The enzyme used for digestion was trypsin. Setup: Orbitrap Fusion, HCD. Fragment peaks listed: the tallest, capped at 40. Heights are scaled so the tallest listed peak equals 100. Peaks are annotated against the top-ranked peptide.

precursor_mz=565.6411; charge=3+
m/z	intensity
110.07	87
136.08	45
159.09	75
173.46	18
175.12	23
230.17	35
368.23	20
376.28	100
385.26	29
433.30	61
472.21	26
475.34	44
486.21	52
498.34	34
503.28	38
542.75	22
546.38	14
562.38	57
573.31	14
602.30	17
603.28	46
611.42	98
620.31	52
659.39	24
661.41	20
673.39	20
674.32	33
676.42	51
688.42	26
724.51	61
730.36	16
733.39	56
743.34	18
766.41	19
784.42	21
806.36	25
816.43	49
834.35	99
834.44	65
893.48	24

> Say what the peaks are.
* 175.12 = y1+
* 385.26 = y3+
* 498.34 = y4+
* 611.42 = y5+
* 724.51 = y6+
* 603.28 = b3+
* 674.32 = b4+
* 834.35 = b5+
* 486.21 = b6++
* 542.75 = b7++
* 368.23 = y3-NH3+
* 806.36 = a5+
* 110.07 = Imm-H
* 230.17 = whole tag

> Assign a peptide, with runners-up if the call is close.
#1 (tmt)-EEDAC(cam)HLIIPLR [confident, 99%]

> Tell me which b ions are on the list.
b3, b4, b5, b6 and b7.

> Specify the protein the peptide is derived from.
TBC1 domain family member 9B (TBC1D9B, Q66K14), residues 336 to 347.